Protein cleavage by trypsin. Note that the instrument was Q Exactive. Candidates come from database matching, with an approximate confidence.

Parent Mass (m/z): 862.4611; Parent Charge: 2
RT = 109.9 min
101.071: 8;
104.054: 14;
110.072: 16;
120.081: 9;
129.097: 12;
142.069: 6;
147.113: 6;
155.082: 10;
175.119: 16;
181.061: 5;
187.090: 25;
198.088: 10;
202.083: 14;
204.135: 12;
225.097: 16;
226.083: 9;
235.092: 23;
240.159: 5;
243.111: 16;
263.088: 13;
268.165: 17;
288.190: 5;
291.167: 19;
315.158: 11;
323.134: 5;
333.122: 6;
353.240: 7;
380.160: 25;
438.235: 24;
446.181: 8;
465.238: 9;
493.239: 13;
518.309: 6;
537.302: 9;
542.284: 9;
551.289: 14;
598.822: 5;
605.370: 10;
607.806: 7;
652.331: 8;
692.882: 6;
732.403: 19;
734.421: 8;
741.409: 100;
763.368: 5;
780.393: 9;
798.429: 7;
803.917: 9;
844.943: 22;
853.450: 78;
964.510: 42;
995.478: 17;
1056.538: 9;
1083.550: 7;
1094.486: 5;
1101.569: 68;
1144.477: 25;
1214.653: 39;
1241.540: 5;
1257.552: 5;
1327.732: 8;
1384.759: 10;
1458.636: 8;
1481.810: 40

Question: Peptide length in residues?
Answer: The peptide has 15 residues.

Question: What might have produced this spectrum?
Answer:
1) QNPGLLHTEELGFLR	99%

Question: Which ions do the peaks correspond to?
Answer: y1 at 175.119; y6 at 734.421; y8 at 964.510; y9 at 1101.569; y9++ at 551.289; y10 at 1214.653; y11 at 1327.732; y12 at 1384.759; y12++ at 692.882; y13 at 1481.810; y13++ at 741.409; y14++ at 798.429; b2 at 243.111; y9-H2O at 1083.550; y9-H2O++ at 542.284; y10-H2O++ at 598.822; y13-H2O++ at 732.403; b2-H2O at 225.097; b2-NH3 at 226.083; b3-NH3 at 323.134; b4-NH3 at 380.160; b5-NH3 at 493.239; b11-H2O++ at 607.806; a1 at 101.071; precursor-H2O++ at 853.450; internal PG at 155.082; internal PGL at 268.165; internal PGLLH at 518.309; imm. H at 110.072; imm. F at 120.081
Likely co-fragmented peptide: MMSNLC[Methylthio]SQQDVFSGK (2+), giving y1 at 147.113; y2 at 204.135; b2 at 263.088; y3 at 291.167; y4 at 438.235; y5 at 537.302; y6 at 652.331; y7 at 780.393; y9 at 995.478; y10 at 1144.477; y11 at 1257.552; y13 at 1458.636